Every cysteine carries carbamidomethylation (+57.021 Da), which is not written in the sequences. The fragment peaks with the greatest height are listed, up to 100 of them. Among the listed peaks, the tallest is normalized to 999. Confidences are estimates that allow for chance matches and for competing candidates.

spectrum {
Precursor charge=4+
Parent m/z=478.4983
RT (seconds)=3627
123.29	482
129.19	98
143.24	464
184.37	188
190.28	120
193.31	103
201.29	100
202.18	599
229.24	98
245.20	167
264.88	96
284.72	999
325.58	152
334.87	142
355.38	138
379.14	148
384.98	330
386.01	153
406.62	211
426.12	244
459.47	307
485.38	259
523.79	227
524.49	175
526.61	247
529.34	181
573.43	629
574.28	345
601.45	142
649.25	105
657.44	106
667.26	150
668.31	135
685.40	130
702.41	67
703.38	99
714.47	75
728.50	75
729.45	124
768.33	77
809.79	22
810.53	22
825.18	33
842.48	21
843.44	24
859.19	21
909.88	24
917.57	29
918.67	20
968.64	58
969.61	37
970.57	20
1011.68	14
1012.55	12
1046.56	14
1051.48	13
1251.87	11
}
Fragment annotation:
201.29  y3++ +PER
529.34  y4 +K
657.44  y5 +K
917.57  y7 +FL
459.47  y7++
1046.56  y8 +E
523.79  y8++
573.43  y9++ +V
667.26  b5
649.25  b5-H2O
918.67  y7 iso1
Putative peptide: QDFM(ox)EVVEFLKKPER [near certain]
Modifications: oxidation on M4 | Chemical formula: C86H135N21O26S | Share of listed intensity explained: 21% | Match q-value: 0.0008 | Measured neutral mass: 1909.964 Da | Stretches of unproven order: Q1-E5, F9-L10, P13-R15

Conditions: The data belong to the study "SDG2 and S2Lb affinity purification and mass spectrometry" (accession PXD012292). The sample comes from Arabidopsis thaliana. Anti-GFP or anti-MYC trap immunoprecipitation from 10-day-old seedlings in modified RIPA buffer; single SDS-PAGE gel slice, in-gel trypsin/LysC digestion; nanoLC C18 100-min gradient on Orbitrap Fusion, HCD MS/MS in ion trap. Proteins were digested with trypsin. What were the spectra measured on? Orbitrap Fusion. Fragment tolerance: 0.5 m/z.